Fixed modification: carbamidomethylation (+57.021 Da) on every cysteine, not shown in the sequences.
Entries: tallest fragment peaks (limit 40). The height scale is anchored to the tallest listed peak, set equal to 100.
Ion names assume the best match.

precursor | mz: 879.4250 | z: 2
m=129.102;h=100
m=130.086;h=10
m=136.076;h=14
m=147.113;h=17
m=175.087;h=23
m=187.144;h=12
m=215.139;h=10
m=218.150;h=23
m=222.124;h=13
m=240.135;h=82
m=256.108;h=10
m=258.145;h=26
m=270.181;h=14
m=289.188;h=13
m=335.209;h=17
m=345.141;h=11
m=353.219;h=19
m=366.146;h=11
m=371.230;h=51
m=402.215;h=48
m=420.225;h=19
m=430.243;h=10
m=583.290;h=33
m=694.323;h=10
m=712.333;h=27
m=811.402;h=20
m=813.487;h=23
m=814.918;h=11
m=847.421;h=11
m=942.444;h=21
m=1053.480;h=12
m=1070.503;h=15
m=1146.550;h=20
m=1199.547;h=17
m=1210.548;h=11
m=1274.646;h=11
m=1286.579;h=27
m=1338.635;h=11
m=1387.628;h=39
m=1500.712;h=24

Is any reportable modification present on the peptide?
Reportable modification: yes; oxidation on W12.

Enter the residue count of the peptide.
Residue count: 14.

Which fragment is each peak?
  129.102 y1-H2O+
  130.086 y1-NH3+
  136.076 imm(Y)
  147.113 y1+
  187.144 int LT-CO
  215.139 int LT
  218.150 y2+
  240.135 b2-H2O+
  258.145 b2+
  345.141 int SEQ
  353.219 b3-H2O+
  366.146 int YW[Oxidation]
  371.230 b3+
  402.215 y3-H2O+
  420.225 y3+
  583.290 y4+
  694.323 y11++
  712.333 y5+
  811.402 y6+
  942.444 y7+
  1053.480 y8-NH3+
  1070.503 y8+
  1199.547 y9+
  1286.579 y10+
  1338.635 b11+
  1387.628 y11+
  1500.712 y12+

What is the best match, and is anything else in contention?
EKLTSEQMVEYW[Oxidation]AK (99%)

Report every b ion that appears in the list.
b2, b3 and b11.

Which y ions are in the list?
y1, y2, y3, y4, y5, y6, y7, y8, y9, y10, y11 and y12.

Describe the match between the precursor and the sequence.
Calculation gives m/z 879.4244, hence an error of +0.7 ppm.